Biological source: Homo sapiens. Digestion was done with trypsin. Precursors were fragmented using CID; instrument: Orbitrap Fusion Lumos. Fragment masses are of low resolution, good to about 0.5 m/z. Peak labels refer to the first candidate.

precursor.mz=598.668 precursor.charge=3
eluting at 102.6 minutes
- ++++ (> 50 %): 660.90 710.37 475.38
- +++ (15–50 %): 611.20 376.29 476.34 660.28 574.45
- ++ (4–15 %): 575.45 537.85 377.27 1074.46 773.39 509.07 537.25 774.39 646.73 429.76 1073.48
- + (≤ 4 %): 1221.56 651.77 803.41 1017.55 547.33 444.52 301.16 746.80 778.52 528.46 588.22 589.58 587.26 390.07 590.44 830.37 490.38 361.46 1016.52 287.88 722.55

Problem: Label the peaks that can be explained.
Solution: 376.29: y1 +K(tmt), 475.38: y2 +V, 574.45: y3 +V, 778.52: y5 +GF, 547.33: b3 +(tmt)-M(ox)LG, 773.39: b5 +PE, 830.37: b6 +G, 444.52: b7^2 +G, 1016.52: b8 +E, 1073.48: b9 +G, 537.25: b9^2, 611.20: b10^2 +F, 660.28: b11^2 +V, 476.34: y2 13C, 575.45: y3 13C

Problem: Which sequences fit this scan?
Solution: {"(tmt)-M(ox)LGPEGGEGFVVK(tmt)": "very strong, 99%"}

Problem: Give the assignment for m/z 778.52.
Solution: The m/z 778.52 peak is y5, meaning the last 5 residues (GFVVK), charge 1+.

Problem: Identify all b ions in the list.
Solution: b3, b5, b6, b7, b8, b9, b10 and b11.

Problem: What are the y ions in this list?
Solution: y1, y2, y3 and y5.